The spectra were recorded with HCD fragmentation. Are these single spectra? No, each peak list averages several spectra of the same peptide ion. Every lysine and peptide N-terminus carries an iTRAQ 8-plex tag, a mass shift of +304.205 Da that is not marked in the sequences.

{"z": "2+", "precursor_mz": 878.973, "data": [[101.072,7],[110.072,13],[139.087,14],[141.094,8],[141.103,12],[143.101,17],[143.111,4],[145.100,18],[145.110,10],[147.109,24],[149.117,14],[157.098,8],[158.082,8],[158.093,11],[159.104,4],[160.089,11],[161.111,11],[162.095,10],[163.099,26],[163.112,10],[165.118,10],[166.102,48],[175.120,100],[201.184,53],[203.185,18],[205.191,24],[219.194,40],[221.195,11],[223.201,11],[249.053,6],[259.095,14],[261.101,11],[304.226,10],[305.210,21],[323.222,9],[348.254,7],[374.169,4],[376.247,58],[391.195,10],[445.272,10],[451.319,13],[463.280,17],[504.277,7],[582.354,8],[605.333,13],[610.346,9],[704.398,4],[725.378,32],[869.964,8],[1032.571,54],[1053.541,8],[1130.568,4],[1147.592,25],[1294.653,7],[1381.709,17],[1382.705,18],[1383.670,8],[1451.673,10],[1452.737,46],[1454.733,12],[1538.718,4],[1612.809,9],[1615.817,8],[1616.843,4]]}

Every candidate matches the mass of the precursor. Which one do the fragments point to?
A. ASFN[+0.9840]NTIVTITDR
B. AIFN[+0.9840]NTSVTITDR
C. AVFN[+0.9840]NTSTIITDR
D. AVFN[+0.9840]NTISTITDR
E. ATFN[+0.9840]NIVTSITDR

Select A (ASFN[+0.9840]NTIVTITDR). The b and y ion matches total 14 for A, 8 for B, 5 for C, 6 for D and 5 for E.

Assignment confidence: confident
Fragment annotation:
ion	m/z
y(1)-NH3	158.093
y(1)	175.120
tag ion	305.210
a(1)	348.254
y(3)-NH3	374.169
b(1)	376.247
y(3)	391.195
b(2)-H2O	445.272
b(2)	463.280
y(4)	504.277
a(3)	582.354
y(5)	605.333
b(3)	610.346
y(6)	704.398
b(4)	725.378
precursor-H2O++	869.964
y(9)	1032.571
b(7)	1053.541
y(10)-NH3	1130.568
y(10)	1147.592
y(11)	1294.653
y(12)	1381.709
y(12) isotope	1382.705